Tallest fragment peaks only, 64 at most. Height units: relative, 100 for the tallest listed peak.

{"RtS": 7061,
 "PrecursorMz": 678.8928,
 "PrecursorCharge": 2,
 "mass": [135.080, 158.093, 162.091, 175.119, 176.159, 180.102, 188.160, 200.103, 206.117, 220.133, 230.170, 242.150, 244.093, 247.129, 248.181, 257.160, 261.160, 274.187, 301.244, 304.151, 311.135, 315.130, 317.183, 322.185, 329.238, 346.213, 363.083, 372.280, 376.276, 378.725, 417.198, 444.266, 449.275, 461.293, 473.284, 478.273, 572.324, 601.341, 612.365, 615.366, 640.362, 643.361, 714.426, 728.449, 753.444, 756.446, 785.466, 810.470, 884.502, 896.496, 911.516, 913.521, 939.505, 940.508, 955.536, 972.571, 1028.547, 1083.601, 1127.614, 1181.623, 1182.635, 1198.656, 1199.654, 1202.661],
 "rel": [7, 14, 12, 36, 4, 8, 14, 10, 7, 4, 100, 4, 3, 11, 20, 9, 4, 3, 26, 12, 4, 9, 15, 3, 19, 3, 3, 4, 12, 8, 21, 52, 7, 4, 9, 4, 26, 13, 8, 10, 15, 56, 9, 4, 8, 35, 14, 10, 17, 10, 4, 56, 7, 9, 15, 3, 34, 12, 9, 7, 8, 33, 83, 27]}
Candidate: [+229.1629]-VDQAIQAQVR
P(correct): 0.99
PTMs: a TMT 6/10/11-plex tag on the N-terminus
Calculated monoisotopic mass: 1355.7724 Da
Explained intensity: 59%
Organism: Homo sapiens
Observed mass: 1355.771 Da
Order not fixed by the main ion series: none
Fragment annotation: 175.119 (y1); 274.187 (y2); 473.284 (y4); 601.341 (y5); 714.426 (y6); 785.466 (y7); 913.521 (y8); 1028.547 (y9); 329.238 (b1); 444.266 (b2); 572.324 (b3); 643.361 (b4); 756.446 (b5); 884.502 (b6); 955.536 (b7); 1083.601 (b8); 158.093 (y1-NH3); 257.160 (y2-NH3); 896.496 (y8-NH3); 301.244 (a1); 615.366 (a4); 728.449 (a5); 200.103 (internal QA); 242.150 (internal IQ); 244.093 (internal DQ); 315.130 (internal DQA); 230.170 (cleaved tag)

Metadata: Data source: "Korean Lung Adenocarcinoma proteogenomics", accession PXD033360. The sample was prepared from Homo sapiens. Recorded for this sample: material: lung tissue; clinical group: never-smoker lung adenocarcinoma without EGFR or ALK alteration; extract: tryptic peptides, high-pH reversed-phase fraction, global proteome; fraction: 13. The proteins had been digested by trypsin. Spectra from Q Exactive, fragmentation method HCD.